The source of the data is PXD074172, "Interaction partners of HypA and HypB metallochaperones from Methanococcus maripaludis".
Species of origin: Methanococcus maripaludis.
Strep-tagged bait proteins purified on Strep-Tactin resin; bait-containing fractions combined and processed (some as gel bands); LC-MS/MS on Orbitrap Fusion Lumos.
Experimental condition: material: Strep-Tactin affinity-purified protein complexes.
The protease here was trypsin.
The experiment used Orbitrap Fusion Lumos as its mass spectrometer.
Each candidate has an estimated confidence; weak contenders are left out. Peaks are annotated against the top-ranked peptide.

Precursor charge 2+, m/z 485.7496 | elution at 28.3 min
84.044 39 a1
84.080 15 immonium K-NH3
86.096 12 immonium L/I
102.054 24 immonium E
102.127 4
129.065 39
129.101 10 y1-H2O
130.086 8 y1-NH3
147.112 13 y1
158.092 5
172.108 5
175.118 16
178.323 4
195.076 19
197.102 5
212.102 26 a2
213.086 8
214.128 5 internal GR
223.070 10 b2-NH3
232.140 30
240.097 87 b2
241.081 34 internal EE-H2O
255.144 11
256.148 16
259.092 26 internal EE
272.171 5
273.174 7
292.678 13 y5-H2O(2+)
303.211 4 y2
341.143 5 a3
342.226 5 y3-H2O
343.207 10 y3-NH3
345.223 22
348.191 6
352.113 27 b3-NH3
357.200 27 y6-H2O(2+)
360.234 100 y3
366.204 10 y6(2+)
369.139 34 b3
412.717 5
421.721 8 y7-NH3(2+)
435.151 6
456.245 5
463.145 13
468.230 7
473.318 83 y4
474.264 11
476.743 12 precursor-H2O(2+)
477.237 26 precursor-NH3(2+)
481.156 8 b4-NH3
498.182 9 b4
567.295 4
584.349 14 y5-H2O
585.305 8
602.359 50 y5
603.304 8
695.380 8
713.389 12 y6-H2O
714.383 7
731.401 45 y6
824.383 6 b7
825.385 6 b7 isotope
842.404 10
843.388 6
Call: (-17.03)-QQEELGRK
Posterior probability: 0.99
PTMs: cyclisation to pyroglutamate on the N-terminus | Molecular formula: C40H67N13O15 | Calculated monoisotopic mass: 969.4880 Da | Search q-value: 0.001 | Protein's organism: Methanococcus maripaludis | Stretches of unproven order: Q1-Q2